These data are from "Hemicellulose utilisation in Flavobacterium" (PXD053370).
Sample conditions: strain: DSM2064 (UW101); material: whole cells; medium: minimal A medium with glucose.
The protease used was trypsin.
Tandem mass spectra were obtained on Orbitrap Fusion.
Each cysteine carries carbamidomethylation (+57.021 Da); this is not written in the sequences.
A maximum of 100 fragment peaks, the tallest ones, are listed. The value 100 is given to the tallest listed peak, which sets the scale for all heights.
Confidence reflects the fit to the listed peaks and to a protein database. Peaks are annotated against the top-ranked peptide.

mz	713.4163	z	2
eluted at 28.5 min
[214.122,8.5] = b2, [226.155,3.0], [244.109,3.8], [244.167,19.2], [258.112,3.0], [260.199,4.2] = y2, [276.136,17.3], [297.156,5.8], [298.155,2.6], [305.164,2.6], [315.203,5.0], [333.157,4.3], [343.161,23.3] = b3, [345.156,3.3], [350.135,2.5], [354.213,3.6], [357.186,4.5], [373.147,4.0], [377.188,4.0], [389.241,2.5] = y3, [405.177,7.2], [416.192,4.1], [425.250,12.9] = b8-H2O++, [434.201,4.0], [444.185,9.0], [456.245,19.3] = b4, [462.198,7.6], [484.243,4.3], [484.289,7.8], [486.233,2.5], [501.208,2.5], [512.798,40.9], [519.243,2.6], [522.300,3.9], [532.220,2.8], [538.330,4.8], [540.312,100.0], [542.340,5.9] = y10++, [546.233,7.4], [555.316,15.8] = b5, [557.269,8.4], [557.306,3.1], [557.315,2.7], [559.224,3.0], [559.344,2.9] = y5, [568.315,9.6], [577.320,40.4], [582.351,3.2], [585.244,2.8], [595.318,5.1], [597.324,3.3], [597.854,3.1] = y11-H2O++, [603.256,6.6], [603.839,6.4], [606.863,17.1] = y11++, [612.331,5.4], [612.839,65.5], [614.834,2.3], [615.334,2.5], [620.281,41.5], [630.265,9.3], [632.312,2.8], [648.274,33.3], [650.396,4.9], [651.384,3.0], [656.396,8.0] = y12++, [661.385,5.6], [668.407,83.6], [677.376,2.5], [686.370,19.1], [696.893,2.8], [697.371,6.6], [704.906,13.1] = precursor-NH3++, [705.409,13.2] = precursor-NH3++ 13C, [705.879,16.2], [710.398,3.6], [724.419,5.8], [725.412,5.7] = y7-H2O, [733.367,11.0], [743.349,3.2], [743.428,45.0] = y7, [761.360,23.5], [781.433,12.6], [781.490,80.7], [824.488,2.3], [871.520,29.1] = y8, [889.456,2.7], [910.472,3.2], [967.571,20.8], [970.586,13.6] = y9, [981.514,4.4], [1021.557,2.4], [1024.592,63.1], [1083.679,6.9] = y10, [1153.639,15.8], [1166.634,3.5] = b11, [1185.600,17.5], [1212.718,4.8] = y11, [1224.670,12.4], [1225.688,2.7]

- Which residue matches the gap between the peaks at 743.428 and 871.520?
  The spacing comes out at 128.092. That corresponds to lysine (K), residue mass 128.095.

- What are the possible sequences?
  NVELVKPSGLELK
Reliability: 0.99
Other possibilities: n/a

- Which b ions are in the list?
  b2, b3, b4, b5 and b11.

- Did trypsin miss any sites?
  The peptide contains none.